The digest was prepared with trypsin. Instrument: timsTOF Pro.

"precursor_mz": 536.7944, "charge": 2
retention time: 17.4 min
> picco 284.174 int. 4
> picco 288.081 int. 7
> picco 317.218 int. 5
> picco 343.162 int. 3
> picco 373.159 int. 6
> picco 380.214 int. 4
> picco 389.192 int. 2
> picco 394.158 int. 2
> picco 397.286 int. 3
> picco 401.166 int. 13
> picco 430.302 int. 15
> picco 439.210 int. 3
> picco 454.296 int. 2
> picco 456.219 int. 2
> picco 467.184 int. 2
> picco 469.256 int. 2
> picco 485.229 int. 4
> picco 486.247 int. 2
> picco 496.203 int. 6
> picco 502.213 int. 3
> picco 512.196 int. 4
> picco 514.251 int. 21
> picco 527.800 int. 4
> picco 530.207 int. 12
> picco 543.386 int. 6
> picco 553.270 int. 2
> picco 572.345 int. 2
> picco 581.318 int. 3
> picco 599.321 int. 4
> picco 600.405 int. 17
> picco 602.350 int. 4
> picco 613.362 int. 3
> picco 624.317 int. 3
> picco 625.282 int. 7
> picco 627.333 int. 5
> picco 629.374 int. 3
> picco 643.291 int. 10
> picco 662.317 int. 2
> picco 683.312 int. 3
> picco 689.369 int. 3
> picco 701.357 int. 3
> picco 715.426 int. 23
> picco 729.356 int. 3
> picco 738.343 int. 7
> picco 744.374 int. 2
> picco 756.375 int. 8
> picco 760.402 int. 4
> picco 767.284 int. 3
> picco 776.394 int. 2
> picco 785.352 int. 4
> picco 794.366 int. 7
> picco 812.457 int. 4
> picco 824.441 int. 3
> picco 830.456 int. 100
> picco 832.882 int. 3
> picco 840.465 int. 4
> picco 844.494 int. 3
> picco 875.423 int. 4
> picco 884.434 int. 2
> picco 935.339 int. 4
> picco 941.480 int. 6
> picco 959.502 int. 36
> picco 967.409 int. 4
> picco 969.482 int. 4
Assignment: LEDDGILIGK (0.50); alternatively LEDDGILLGK (0.50)
Annotated peaks for the leading candidate: 317.218 y3; 430.302 y4; 543.386 y5; 600.405 y6; 715.426 y7; 830.456 y8; 959.502 y9; 530.207 b5; 643.291 b6; 756.375 b7; 812.457 y8-H2O; 941.480 y9-H2O; 512.196 b5-H2O; 625.282 b6-H2O; 502.213 a5; 288.081 internal DDG; 401.166 internal DDGI